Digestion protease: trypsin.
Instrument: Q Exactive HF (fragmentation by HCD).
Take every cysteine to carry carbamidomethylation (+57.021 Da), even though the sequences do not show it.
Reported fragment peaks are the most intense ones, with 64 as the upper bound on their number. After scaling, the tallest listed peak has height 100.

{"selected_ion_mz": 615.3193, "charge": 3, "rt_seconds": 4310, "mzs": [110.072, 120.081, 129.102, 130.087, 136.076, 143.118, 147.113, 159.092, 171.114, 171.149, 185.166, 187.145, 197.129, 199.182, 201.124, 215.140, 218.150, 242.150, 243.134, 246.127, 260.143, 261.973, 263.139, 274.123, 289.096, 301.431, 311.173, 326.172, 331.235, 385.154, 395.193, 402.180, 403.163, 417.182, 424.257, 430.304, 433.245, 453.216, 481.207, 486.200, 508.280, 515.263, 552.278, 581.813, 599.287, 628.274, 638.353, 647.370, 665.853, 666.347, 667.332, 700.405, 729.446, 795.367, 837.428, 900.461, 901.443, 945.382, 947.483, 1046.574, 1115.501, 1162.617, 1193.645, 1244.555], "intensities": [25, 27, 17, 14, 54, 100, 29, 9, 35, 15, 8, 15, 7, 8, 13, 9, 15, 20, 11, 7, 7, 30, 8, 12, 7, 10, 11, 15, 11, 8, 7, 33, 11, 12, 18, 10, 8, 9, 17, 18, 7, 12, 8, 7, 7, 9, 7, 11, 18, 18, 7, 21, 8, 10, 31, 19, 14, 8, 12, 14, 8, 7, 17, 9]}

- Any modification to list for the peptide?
  The answer is no.

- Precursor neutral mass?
  1842.936 Da, obtained as 3 × (m/z − 1.00728).

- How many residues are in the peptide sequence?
  17 residues long.

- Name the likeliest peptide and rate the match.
  AVDEVHFTTDIADVLAK (confidence 99%)

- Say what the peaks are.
  imm(H) at 110.072, imm(F) at 120.081, y1-H2O at 129.102, y1-NH3 at 130.087, a2 at 143.118, y1 at 147.113, b2 at 171.114, y2-NH3 at 201.124, y2 at 218.150, y3 at 331.235, y4 at 430.304, int DEVH at 481.207, y12^2+ at 665.853, y7 at 729.446, y15^2+ at 837.428, y10 at 1046.574, b10 at 1115.501, y11 at 1193.645

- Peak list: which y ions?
  y1, y2, y3, y4, y7, y10, y11, y12 and y15.

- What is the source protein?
  Xaa-Pro dipeptidase (pepd, Q7SXT5), residues 123 to 139.